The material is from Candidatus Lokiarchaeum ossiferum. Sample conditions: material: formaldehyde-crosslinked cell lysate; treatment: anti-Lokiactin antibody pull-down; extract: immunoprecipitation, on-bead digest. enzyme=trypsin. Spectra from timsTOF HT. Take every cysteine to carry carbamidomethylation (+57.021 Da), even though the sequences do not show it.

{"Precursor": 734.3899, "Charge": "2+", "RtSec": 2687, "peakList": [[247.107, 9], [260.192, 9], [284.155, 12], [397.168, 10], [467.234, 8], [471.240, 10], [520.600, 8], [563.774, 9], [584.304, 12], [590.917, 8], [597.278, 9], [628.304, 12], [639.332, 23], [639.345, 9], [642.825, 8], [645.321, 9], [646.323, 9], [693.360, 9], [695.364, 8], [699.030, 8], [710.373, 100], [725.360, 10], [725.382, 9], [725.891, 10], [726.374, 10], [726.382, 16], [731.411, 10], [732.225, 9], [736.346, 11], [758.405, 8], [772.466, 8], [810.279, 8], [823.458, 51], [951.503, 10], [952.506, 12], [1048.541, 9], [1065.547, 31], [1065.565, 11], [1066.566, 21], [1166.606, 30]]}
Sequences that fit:
1) STLTNQIASEYLK (0.99)
Explained intensity: 43%
From protein: Fused isobutyryl-CoA mutase (NEF87_005036, A0ABY6I1U3)
Species: Candidatus Lokiarchaeum
Precursor neutral mass: 1466.765 Da
Residues the ladder does not order: S1-L3, N5-Q6, S9-K13
Labelled peaks: y5 639.332; y6 710.373; y7 823.458; y9 1065.565; y10 1166.606; b6 645.321; b7 758.405; y9-NH3 1048.541; precursor-H2O^2 725.382